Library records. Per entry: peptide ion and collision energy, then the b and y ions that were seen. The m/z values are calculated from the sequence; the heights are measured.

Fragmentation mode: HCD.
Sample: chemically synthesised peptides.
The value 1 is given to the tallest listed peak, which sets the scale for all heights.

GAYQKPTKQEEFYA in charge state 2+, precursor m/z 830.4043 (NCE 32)
129.066 0.16 "b2";
253.118 0.89 "y2";
292.129 0.06 "b3";
400.187 0.09 "y3";
420.188 1.00 "b4";
501.772 0.11 "b9(2+)";
548.283 0.33 "b5";
566.293 0.25 "b10(2+)";
630.815 0.47 "b11(2+)";
645.336 0.07 "b6";
704.349 0.68 "b12(2+)";
746.383 0.28 "b7";
785.880 0.35 "b13(2+)";
874.478 0.27 "b8";
914.425 0.12 "y7";
1002.537 0.12 "b9";
1112.526 0.72 "y9";
1131.579 0.16 "b10";
1240.621 0.21 "y10";
1260.622 0.42 "b11";
1407.690 0.24 "b12"

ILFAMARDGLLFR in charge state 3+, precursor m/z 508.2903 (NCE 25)
227.175 0.11 "b2";
474.275 0.02 "y8(2+)";
539.795 0.05 "y9(2+)";
575.313 0.14 "y10(2+)";
576.321 0.03 "b5";
648.848 1.00 "y11(2+)";
705.390 0.19 "y12(2+)"

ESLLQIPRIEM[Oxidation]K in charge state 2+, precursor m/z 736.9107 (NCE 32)
147.113 0.07 "y1";
217.082 0.19 "b2";
294.148 0.21 "y2";
330.166 0.48 "b3";
423.191 0.04 "y3";
443.250 0.17 "b4";
451.760 0.01 "y7(2+)";
515.789 0.07 "y8(2+)";
536.275 0.05 "y4";
571.309 0.15 "b5";
572.331 0.17 "y9(2+)";
628.873 0.11 "y10(2+)";
663.858 0.02 "b11(2+)";
672.389 0.07 "y11(2+)";
684.393 0.05 "b6";
692.376 0.04 "y5";
789.429 1.00 "y6";
902.513 0.44 "y7";
937.547 0.02 "b8";
1030.571 0.53 "y8";
1050.631 0.03 "b9";
1143.655 0.22 "y9";
1179.673 0.13 "b10";
1256.740 0.02 "y10";
1326.709 0.03 "b11"

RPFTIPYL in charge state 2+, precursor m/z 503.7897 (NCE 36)
132.102 0.17 "y1";
254.161 0.01 "b2";
295.165 0.15 "y2";
392.218 0.14 "y3";
401.230 0.02 "b3";
502.277 0.31 "b4";
615.361 1.00 "b5";
712.414 0.01 "b6";
875.477 0.18 "b7"

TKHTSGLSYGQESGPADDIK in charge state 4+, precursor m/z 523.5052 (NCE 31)
147.113 0.28 "y1";
230.150 0.08 "b2";
260.197 0.60 "y2";
278.148 0.03 "b5(2+)";
306.659 0.01 "b6(2+)";
329.674 0.67 "y6(2+)";
344.842 0.06 "b10(3+)";
358.185 0.16 "y7(2+)";
363.201 0.10 "b7(2+)";
367.209 0.04 "b3";
375.224 0.15 "y3";
401.701 0.03 "y8(2+)";
406.717 0.23 "b8(2+)";
468.257 0.07 "b4";
488.248 0.40 "b9(2+)";
490.251 0.30 "y4";
516.759 0.43 "b10(2+)";
530.251 0.04 "y10(2+)";
555.289 0.05 "b5";
561.288 0.42 "y5";
580.788 0.68 "b11(2+)";
612.310 0.06 "b6";
645.310 0.21 "b12(2+)";
658.341 1.00 "y6";
715.362 0.82 "y7";
725.394 0.16 "b7";
802.394 0.64 "y8";
812.426 0.16 "b8";
931.437 0.17 "y9";
975.489 0.08 "b9";
1032.511 0.09 "b10";
1160.569 0.02 "b11"

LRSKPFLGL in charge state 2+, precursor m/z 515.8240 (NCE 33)
132.102 0.18 "y1";
189.123 0.37 "y2";
270.192 0.11 "b2";
291.690 0.08 "b5(2+)";
302.207 0.17 "y3";
357.224 0.09 "b3";
365.224 0.34 "b6(2+)";
421.766 1.00 "b7(2+)";
449.276 0.02 "y4";
450.277 0.24 "b8(2+)";
459.282 0.60 "y8(2+)";
485.319 0.61 "b4";
546.329 0.15 "y5";
582.372 0.06 "b5";
674.424 0.01 "y6";
729.441 0.71 "b6";
761.456 0.07 "y7";
842.525 0.23 "b7";
899.546 0.10 "b8";
917.557 0.07 "y8"

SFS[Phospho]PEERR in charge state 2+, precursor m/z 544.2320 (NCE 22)
175.119 0.09 "y1";
235.108 0.05 "b2";
331.220 0.17 "y2";
343.683 1.00 "y5(2+)";
402.106 0.12 "b3";
427.182 0.47 "y6(2+)";
460.263 0.08 "y3";
500.716 0.04 "y7(2+)";
628.201 0.05 "b5";
686.358 0.19 "y5";
757.244 0.06 "b6";
853.356 0.03 "y6";
913.345 0.07 "b7"